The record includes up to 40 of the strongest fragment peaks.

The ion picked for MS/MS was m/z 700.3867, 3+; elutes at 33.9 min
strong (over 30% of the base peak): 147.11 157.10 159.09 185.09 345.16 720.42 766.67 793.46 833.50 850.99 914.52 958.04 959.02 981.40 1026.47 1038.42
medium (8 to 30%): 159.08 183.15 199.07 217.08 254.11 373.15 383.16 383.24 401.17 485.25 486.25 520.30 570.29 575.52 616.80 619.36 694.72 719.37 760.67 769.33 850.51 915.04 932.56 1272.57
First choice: SPSELFAQH(cam)IVTIVHHVK
Estimated confidence: favoured
Peaks accounted for:
147.11,y1
157.10,a2
185.09,b2
199.07,SE-H2O internal
217.08,SE internal
254.11,b3-H2O
383.16,b4-H2O
383.24,y3
401.17,b4
520.30,y4
619.36,y5
694.72,prec-NH3(3+)
793.46,y13(2+)
833.50,y7
914.52,y15(2+)
932.56,y8
958.04,y16(2+)

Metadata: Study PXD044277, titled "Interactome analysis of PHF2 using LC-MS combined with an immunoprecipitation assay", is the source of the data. The material is from Homo sapiens. Recorded for this sample: strain: HepG2; material: cells; genotype: overexpression of Flag/SBP-tagged PHF2; extract: anti-Flag affinity pull-down; treatment: bait: Flag/SBP-PHF2. The peptides come from proteins digested with trypsin. The fragmentation method was HCD, and the measurements were made on Q Exactive.